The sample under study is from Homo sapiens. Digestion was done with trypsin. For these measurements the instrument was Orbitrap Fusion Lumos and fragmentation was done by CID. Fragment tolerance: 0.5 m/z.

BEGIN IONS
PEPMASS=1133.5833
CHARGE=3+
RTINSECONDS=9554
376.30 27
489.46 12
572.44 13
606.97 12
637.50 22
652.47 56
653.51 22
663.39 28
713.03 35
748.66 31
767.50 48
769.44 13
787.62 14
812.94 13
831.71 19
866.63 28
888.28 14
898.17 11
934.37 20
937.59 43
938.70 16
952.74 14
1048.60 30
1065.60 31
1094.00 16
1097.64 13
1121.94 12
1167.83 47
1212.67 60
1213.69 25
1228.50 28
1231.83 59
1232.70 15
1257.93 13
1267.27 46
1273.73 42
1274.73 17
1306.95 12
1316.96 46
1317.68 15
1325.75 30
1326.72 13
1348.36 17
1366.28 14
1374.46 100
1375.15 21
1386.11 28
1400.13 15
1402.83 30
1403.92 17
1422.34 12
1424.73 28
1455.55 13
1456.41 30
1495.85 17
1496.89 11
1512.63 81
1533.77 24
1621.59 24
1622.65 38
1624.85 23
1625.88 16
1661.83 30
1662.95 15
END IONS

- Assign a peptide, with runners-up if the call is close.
  - (+229.16)-DVQNTFYDIVAELGAMEHAQAVDYIK(+229.16) | 99%

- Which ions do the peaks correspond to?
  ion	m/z
y1	376.30
y2	489.46
b3	572.44
b8^2	606.97
y9^2	637.50
y3	652.47
y3 iso1	653.51
b9^2	663.39
b10^2	713.03
b11^2	748.66
y4	767.50
b5-H2O	769.44
y13^2	831.71
y5	866.63
y14^2	888.28
b14^2	898.17
y6	937.59
y6 iso1	938.70
y15^2	952.74
y7-NH3	1048.60
y7	1065.60
y18^2	1094.00
b7	1097.64
b19^2	1167.83
b8	1212.67
b8 iso1	1213.69
b20^2	1231.83
b21^2	1267.27
y9	1273.73
y9 iso1	1274.73
y21^2	1306.95
b22^2	1316.96
b9	1325.75
b9 iso1	1326.72
y22-H2O^2	1348.36
b23^2	1374.46
y10	1402.83
y10 iso1	1403.92
b10	1424.73
b11	1495.85
b11 iso1	1496.89
b25^2	1512.63
y11	1533.77
b12	1624.85
b12 iso1	1625.88
y13	1661.83
y13 iso1	1662.95

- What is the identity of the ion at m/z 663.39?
  The ion b9^2 accounts for m/z 663.39: the first 9 residues (DVQNTFYDI), charge 2+.